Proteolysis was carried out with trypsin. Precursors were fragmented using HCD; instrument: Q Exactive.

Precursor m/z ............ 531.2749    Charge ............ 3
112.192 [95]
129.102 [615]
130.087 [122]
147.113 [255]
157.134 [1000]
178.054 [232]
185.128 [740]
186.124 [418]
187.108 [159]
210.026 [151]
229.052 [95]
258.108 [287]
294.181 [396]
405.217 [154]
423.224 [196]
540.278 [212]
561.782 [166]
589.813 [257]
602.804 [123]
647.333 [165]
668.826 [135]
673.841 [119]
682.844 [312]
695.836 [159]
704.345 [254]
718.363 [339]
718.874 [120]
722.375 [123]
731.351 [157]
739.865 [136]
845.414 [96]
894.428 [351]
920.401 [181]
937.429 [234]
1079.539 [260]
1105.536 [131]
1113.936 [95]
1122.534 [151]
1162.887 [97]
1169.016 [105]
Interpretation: LAADVGKGDGQR[Deamidated]EFK
Estimated confidence: confident
Close rivals: none
Mods: citrullination on R12; Elemental formula: C68H110N20O24; Explained intensity: 62%; Backbone bonds with an ion: 8 of 14; Order not shown by the fragments: D4-V5, G6-K7, G8-R12
Explained peaks:
129.102,y1-H2O
130.087,y1-NH3
147.113,y1
157.134,a2
185.128,b2
186.124,internal GK
258.108,internal AAD
294.181,y2
405.217,y3-H2O
423.224,y3
561.782,y10^2
602.804,y11-NH3^2
668.826,y12^2
695.836,y13-NH3^2
704.345,y13^2
731.351,y14-NH3^2
739.865,y14^2
920.401,y8-NH3
937.429,y8
1105.536,y10-NH3